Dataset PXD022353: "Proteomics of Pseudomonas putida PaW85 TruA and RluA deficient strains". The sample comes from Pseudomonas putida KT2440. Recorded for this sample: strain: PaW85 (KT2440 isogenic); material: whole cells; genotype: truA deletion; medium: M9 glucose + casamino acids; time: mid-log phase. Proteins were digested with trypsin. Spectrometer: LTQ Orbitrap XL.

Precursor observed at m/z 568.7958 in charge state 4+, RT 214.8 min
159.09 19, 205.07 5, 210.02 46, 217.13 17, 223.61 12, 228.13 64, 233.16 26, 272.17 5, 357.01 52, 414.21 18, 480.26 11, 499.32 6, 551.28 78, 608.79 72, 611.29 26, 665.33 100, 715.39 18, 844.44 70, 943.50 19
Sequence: KGTVITDEVLDGLEHGQWFK (prob. 0.90)
Modified residues: none
Chemical formula: C103H158N26O32
Calculated monoisotopic mass: 2271.1535 Da
Mass error: +0.2 ppm
Share of listed intensity explained: 62%
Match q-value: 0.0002
Neutral mass: 2271.154 Da
Peak annotations: [(159.09, "W immonium"), (414.21, "b8-NH3²⁺"), (480.26, "y3"), (499.32, "b5"), (551.28, "y9²⁺"), (608.79, "y10²⁺"), (665.33, "y5"), (715.39, "b7"), (844.44, "b8"), (943.50, "b9")]